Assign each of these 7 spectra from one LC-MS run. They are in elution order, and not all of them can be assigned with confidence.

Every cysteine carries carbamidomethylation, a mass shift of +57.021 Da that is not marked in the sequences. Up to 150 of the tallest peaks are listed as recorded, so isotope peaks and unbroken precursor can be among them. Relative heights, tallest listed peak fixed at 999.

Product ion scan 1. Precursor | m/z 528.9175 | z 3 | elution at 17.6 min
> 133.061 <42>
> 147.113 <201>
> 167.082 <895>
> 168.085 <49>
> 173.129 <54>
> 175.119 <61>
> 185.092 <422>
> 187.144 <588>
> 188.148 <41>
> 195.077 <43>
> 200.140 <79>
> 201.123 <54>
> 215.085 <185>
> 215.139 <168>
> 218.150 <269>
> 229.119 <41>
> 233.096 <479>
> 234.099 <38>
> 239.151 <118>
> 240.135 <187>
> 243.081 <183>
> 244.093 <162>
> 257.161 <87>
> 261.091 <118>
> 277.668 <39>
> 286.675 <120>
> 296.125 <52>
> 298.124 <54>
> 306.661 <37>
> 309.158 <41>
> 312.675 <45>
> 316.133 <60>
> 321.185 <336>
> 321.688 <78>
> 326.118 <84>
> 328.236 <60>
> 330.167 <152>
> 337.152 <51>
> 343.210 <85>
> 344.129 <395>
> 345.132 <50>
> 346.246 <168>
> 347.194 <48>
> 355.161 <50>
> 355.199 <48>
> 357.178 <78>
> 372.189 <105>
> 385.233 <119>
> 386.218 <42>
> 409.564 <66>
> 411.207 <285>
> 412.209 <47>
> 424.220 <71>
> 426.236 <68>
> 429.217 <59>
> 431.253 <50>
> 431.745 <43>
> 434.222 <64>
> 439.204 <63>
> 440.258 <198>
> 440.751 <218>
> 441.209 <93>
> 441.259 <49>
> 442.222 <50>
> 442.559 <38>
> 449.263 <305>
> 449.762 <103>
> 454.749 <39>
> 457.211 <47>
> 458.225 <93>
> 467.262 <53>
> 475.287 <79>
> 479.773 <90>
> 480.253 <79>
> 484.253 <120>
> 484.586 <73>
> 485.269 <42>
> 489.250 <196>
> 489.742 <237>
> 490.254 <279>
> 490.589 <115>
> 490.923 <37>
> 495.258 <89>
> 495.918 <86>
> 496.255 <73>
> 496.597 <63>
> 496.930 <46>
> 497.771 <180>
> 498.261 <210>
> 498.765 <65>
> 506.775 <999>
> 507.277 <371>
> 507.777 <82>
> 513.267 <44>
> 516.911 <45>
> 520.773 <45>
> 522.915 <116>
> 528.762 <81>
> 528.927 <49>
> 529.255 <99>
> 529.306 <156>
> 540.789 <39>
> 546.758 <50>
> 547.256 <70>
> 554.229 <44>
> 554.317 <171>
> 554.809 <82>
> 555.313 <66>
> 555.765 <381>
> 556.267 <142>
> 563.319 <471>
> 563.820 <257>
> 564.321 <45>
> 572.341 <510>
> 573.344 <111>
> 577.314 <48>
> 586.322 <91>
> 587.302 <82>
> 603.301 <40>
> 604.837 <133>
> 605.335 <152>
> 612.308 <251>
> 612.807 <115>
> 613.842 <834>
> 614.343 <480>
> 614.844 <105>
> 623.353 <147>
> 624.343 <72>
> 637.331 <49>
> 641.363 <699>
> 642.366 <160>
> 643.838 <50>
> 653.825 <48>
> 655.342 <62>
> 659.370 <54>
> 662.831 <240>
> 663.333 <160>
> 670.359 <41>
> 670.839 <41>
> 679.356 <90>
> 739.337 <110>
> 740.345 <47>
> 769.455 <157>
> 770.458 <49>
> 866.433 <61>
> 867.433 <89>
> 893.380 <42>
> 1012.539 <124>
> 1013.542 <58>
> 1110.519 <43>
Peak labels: y1 +K at 147.11; y2 +A at 218.15; y3 +K at 346.25; y4 +E at 475.29; y5 +P at 572.34; y5^2+ at 286.68; y6 +S[Phospho] at 739.34; y7 +K at 867.43; y7^2+ at 434.22; y9 +DQ at 1110.52; y9^2+ at 555.77; y10^2+ +L at 612.31; y11^2+ +T at 662.83; y11^3+ at 442.22; b2 +EM at 261.09; y2-18 at 200.14; y2-17 at 201.12; y3-18 at 328.24; y5-18^2+ at 277.67; y6-98 at 641.36; y6-98^2+ at 321.19; y7-98 at 769.46; y7-98^2+ at 385.23; y8-98^2+ at 449.26; y8-18^2+ at 489.25; y8-17^2+ at 489.74; y9-98 at 1012.54; y9-98^2+ at 506.78; y9-18^2+ at 546.76; y9-17^2+ at 547.26; y10-98^2+ at 563.32; y10-18^2+ at 603.30; y11-98^2+ at 613.84; y11-18^2+ at 653.83; y12-98^2+ at 679.36; b2-18 at 243.08; b3-18 at 344.13; b4-18 at 457.21; a2 at 233.10; prec-18^3+ at 522.92; TL-28 internal at 187.14; TL internal at 215.14; LD internal at 229.12; DQ internal at 244.09; QK internal at 257.16; TLD internal at 330.17; PEK internal at 355.20; LDQ internal at 357.18; DQK internal at 372.19; PEKA internal at 426.24; TLDQ internal at 458.23; LDQK internal at 485.27; TL-28 internal M+1 at 188.15; a2 M+1 at 234.10; y6-98^2+ M+1 at 321.69; b3-18 M+1 at 345.13; y11^3+ M+1 at 442.56; y8-98^2+ M+1 at 449.76; y9-98^2+ M+1 at 507.28; y9-98^2+ M+2 at 507.78; y9^2+ M+1 at 556.27; y10-98^2+ M+1 at 563.82; y10-98^2+ M+2 at 564.32; y5 M+1 at 573.34; y10^2+ M+1 at 612.81; y11-98^2+ M+1 at 614.34; y11-98^2+ M+2 at 614.84; y6-98 M+1 at 642.37; y11^2+ M+1 at 663.33; y6 M+1 at 740.35; y7-98 M+1 at 770.46; y9-98 M+1 at 1013.54
Possible sequences:
- EMTLDQKS[Phospho]PEKAK - 0.99
Chemical formula: C63H110N17O26PS; Intensity explained: 63%; Stretches of unproven order: E1-M2, D5-Q6

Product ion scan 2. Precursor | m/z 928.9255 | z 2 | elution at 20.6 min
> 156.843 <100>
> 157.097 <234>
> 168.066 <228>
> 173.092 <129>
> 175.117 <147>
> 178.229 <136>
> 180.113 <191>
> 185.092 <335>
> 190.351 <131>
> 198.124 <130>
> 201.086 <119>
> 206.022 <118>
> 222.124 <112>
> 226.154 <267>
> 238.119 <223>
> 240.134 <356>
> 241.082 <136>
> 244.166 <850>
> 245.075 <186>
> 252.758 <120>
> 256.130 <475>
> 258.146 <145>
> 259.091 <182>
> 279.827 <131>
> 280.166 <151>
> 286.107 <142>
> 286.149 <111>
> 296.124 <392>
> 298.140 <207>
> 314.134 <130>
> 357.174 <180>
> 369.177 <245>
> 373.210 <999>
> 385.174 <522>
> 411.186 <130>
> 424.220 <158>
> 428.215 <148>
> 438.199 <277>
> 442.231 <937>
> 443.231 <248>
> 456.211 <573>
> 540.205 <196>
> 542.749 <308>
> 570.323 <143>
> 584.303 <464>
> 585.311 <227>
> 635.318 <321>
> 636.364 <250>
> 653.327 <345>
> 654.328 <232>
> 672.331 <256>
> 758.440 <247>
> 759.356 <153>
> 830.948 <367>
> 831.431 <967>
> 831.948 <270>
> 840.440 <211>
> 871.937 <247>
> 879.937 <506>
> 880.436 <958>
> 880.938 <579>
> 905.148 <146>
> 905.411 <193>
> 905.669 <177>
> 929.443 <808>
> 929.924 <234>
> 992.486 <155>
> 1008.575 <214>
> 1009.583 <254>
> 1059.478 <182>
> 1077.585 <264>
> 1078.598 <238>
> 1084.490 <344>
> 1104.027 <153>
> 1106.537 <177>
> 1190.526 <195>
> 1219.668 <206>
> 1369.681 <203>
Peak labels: y3 +PEK at 373.21; y4 +S[Phospho] at 540.21; y9 at 1106.54; b2 +SP at 185.09; b3 +A at 256.13; b4 +E at 385.17; b5 +A at 456.21; b6 +K at 584.30; y2-18 at 258.15; y4-98 at 442.23; y5-98 at 570.32; y9-98 at 1008.58; b3-18 at 238.12; b5-18 at 438.20; b7-98 at 653.33; b10-98 at 992.49; b12-98 at 1219.67; a2 at 157.10; a4 at 357.17; a5 at 428.22; prec-98^2+ at 879.94; PAE internal at 298.14; PAEA internal at 369.18; y4-98 M+1 at 443.23; b6 M+1 at 585.31; b7-98 M+1 at 654.33; prec-98^2+ M+1 at 880.44; prec-98^2+ M+2 at 880.94; y9-98 M+1 at 1009.58
Possible sequences:
- SPAEAKS[Phospho]PIEVKS[Phospho]PEK - 0.99
Chemical formula: C74H127N19O32P2; Intensity explained: 47%; Stretches of unproven order: S1-P2, P8-K12, P14-K16

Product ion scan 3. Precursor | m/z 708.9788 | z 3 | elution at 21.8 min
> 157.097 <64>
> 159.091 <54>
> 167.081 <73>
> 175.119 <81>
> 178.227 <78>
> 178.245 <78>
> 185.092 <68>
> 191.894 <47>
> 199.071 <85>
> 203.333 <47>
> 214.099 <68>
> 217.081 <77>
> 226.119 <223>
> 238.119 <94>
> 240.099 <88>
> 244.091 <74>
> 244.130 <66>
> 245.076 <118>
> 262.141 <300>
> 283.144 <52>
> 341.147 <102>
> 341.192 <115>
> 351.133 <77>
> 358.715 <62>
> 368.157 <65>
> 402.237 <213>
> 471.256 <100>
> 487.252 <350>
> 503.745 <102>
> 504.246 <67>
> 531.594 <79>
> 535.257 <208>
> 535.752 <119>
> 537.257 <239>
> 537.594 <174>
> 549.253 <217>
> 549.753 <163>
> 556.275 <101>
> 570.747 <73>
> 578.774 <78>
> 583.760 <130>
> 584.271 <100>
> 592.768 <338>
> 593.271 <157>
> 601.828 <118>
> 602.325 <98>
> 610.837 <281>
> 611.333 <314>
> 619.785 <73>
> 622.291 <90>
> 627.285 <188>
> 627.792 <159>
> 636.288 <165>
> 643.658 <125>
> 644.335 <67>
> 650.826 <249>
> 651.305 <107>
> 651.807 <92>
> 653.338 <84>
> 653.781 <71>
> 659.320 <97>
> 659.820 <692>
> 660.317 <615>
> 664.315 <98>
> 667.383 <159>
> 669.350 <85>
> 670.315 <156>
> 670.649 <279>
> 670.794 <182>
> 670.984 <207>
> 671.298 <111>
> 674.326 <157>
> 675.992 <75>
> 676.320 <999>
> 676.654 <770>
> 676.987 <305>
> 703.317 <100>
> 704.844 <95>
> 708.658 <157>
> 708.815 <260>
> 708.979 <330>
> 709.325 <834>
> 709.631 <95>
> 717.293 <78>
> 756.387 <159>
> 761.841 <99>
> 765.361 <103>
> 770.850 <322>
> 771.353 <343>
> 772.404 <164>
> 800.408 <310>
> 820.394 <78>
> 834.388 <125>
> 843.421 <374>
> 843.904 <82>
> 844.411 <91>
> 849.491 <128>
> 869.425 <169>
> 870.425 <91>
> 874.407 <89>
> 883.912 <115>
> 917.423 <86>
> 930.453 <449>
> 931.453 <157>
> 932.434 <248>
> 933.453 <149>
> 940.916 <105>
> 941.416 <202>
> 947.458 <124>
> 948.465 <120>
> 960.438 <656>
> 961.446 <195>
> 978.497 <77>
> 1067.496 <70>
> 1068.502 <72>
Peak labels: y2 +DK at 262.14; y4 +PQ at 487.25; y4^2+ at 244.13; b2 +SP at 185.09; b3 +R at 341.19; b6 +PQS at 653.34; b7 +F at 800.41; b8 +C at 960.44; b9^2+ +H at 549.25; b10^2+ +S at 592.77; b11^2+ +S at 636.29; y5-98 at 556.28; y7-98 at 756.39; y8-98 at 843.42; y9-98 at 930.45; b2-18 at 167.08; b10-18^2+ at 583.76; b11-18^2+ at 627.29; b12-18^2+ at 670.79; b14-98^2+ at 770.85; b17-98^2+ at 940.92; a2 at 157.10; prec-98^3+ at 676.32; prec^3+ at 708.98; PQ internal at 226.12; QD internal at 244.09; PQD internal at 341.15; b9^2+ M+1 at 549.75; b10^2+ M+1 at 593.27; b11-18^2+ M+1 at 627.79; b12-18^2+ M+1 at 671.30; prec-98^3+ M+1 at 676.65; prec-98^3+ M+2 at 676.99; b14-98^2+ M+1 at 771.35; y9-98 M+1 at 931.45; b17-98^2+ M+1 at 941.42; b8 M+1 at 961.45
Possible sequences:
- SPRPQSFCHSSSIS[Phospho]PQDK - 0.85
- SPRPQSFCHSSS[Phospho]ISPQDK - 0.10
Chemical formula: C85H134N27O33PS; Intensity explained: 45%; Stretches of unproven order: S1-P2, P4-S6, S12-S14, P15-Q16, D17-K18

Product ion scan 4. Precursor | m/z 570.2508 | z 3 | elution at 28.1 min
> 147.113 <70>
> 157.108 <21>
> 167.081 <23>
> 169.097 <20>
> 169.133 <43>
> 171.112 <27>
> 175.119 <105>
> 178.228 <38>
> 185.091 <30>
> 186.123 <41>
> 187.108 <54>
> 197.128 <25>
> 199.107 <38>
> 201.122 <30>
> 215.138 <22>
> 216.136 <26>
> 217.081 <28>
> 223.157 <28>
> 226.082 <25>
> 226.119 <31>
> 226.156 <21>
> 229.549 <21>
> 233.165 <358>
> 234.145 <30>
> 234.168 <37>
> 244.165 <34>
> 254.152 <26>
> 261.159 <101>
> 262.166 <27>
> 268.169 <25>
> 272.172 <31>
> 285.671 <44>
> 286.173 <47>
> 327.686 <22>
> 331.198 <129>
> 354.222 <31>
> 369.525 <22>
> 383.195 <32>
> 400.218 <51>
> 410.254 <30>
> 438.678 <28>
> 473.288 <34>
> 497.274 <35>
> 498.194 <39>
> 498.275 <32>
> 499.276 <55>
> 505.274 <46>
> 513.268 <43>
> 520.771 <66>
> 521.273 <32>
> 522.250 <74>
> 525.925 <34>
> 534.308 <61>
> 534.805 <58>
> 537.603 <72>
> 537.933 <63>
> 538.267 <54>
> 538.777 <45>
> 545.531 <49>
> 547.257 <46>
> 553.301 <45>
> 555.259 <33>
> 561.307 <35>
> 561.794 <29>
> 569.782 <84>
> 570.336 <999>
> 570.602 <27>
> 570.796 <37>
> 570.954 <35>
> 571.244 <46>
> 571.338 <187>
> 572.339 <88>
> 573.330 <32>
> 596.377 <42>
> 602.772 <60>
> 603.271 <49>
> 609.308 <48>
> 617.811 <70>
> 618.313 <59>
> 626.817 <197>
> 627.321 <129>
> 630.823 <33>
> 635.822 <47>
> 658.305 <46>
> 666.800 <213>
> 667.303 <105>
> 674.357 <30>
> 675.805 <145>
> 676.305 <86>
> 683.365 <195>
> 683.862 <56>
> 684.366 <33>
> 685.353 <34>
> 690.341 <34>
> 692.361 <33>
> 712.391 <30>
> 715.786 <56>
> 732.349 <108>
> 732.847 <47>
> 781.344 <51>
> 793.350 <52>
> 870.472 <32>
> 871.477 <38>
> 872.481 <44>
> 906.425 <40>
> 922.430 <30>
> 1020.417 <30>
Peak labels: y1 +K at 147.11; y2 +S at 234.15; y3 +P at 331.20; y4 +S[Phospho] at 498.19; y7 +PSV at 781.34; b2 +FL at 261.16; y2-18 at 216.14; y4-98 at 400.22; y7-98 at 683.37; y10-98^2+ at 547.26; y12-98^2+ at 675.81; y12-18^2+ at 715.79; y13-98^2+ at 732.35; a2 at 233.17; a2 M+1 at 234.17; y12-98^2+ M+1 at 676.31; y7-98 M+1 at 684.37; y13-98^2+ M+1 at 732.85
Possible sequences:
- FLEQSRS[Phospho]PSVS[Phospho]PSK - 0.70
- FLEQS[Phospho]RSPSVS[Phospho]PSK - 0.25

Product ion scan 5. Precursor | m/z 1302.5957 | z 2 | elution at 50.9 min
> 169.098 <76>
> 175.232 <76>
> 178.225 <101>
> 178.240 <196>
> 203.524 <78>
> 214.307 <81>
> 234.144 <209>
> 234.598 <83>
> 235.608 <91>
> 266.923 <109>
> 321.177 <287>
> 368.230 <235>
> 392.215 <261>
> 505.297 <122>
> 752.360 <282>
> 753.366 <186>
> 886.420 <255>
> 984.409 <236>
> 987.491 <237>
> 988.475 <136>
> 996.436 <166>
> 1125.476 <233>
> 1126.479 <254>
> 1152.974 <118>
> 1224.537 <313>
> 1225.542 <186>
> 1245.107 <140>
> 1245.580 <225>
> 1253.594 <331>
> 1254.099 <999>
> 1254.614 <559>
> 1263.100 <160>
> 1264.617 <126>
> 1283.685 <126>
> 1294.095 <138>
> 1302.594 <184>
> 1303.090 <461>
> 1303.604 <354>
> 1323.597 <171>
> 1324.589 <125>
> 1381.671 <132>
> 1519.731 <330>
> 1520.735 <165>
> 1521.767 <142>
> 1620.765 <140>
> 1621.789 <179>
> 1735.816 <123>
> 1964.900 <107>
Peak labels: y2 +SK at 234.14; y3 +S at 321.18; y4 +A at 392.22; y5 +L at 505.30; y7 +CS at 752.36; y9 +ED at 996.44; y10 +E at 1125.48; y11 +V at 1224.54; y12 +V at 1323.60; y14 +PV at 1519.73; y15 +T at 1620.77; y16 +D at 1735.82; y18 +TQ at 1964.90; b9 at 984.41; b2-17 at 169.10; b4-98 at 368.23; b9-98 at 886.42; b10-98 at 987.49; prec-98^2+ at 1253.59; prec-17^2+ at 1294.10; prec^2+ at 1302.59; y7 M+1 at 753.37; y10 M+1 at 1126.48; y11 M+1 at 1225.54; prec^2+ M+1 at 1303.09; y12 M+1 at 1324.59; y14 M+1 at 1520.74
Possible sequences:
- KGS[Phospho]ISSTQDTPVVVEEDCSLASSK - 0.40
- KGSISS[Phospho]TQDTPVVVEEDCSLASSK - 0.30
- KGSIS[Phospho]STQDTPVVVEEDCSLASSK - 0.25

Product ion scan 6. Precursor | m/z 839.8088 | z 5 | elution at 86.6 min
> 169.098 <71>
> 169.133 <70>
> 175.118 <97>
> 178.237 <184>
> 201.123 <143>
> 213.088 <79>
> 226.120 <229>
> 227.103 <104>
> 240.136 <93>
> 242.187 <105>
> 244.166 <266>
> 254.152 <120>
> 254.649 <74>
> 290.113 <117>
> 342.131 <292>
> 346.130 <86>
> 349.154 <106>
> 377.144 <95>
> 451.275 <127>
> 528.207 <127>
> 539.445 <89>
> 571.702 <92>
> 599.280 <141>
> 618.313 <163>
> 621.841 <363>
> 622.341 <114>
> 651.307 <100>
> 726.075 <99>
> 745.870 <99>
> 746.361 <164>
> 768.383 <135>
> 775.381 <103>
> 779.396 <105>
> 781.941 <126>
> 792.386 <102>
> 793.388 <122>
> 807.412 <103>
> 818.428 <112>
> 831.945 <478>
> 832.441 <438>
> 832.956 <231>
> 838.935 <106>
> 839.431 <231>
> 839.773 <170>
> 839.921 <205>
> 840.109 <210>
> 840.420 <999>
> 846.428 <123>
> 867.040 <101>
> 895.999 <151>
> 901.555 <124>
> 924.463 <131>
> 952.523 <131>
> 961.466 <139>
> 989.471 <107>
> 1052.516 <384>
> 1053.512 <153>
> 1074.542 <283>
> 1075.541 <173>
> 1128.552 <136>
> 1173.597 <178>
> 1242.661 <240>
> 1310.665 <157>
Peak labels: y5 at 618.31; y7 +ID at 846.43; y8 +D at 961.47; y9 +I at 1074.54; y10 +V at 1173.60; y11 +H at 1310.67; y15^2+ at 831.95; y16^2+ +K at 896.00; y17^2+ +L at 952.52; b3-98 at 290.11; y15^2+ M+1 at 832.44; y9 M+1 at 1075.54
Possible sequences:
- GS[Phospho]YM[Oxidation]EVEDNRSQVETEDLILKPGVVHVIDIDRGEEK - 0.40
- GSYM[Oxidation]EVEDNRS[Phospho]QVETEDLILKPGVVHVIDIDRGEEK - 0.30
- GSYM[Oxidation]EVEDNRSQVET[Phospho]EDLILKPGVVHVIDIDRGEEK - 0.15
- GSY[Phospho]M[Oxidation]EVEDNRSQVETEDLILKPGVVHVIDIDRGEEK - 0.05

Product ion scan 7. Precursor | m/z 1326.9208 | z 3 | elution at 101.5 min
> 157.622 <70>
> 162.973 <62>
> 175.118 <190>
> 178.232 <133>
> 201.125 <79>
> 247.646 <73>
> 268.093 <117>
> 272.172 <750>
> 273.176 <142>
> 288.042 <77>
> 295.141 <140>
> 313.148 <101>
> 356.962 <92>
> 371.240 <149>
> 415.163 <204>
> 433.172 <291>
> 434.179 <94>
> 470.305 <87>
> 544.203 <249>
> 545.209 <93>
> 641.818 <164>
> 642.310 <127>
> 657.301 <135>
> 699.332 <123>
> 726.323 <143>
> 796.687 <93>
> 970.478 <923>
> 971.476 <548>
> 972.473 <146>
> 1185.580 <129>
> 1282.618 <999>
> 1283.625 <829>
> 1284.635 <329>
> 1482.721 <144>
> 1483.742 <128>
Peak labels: y1 +R at 175.12; y2 +P at 272.17; y3 +V at 371.24; y4 +V at 470.31; y8 at 970.48; y10 +SQ at 1185.58; y11 +P at 1282.62; y11^2+ at 641.82; y13 +SL at 1482.72; b4-98 at 433.17; LS internal at 201.13; PSQ-18 internal at 295.14; PSQ internal at 313.15; y2 M+1 at 273.18; b4-98 M+1 at 434.18; y8 M+1 at 971.48; y8 M+2 at 972.47; y11 M+1 at 1283.63; y11 M+2 at 1284.64
Possible sequences:
- [Acetyl]-S[Phospho]SSFELSVQDLNDLLSDGSGCYSLPSQPCNEVVPR - 0.20
- [Acetyl]-SSS[Phospho]FELSVQDLNDLLSDGSGCYSLPSQPCNEVVPR - 0.20
- [Acetyl]-SSSFELS[Phospho]VQDLNDLLSDGSGCYSLPSQPCNEVVPR - 0.20
- [Acetyl]-SS[Phospho]SFELSVQDLNDLLSDGSGCYSLPSQPCNEVVPR - 0.20

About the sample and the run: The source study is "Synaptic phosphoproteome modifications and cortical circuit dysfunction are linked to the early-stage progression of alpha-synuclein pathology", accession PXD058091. Organism of origin: Mus musculus. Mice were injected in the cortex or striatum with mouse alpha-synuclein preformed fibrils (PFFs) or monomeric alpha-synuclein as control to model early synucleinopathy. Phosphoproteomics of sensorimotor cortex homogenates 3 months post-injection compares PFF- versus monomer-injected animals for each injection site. Sample conditions: strain: C57; material: sensorimotor cortex homogenate; treatment: monomeric alpha-synuclein (control); time: 3 months post-injection; extract: phosphopeptide enrichment (PolyMAC). Digestion enzyme: trypsin. MS/MS on Orbitrap Fusion Lumos, fragmentation by HCD.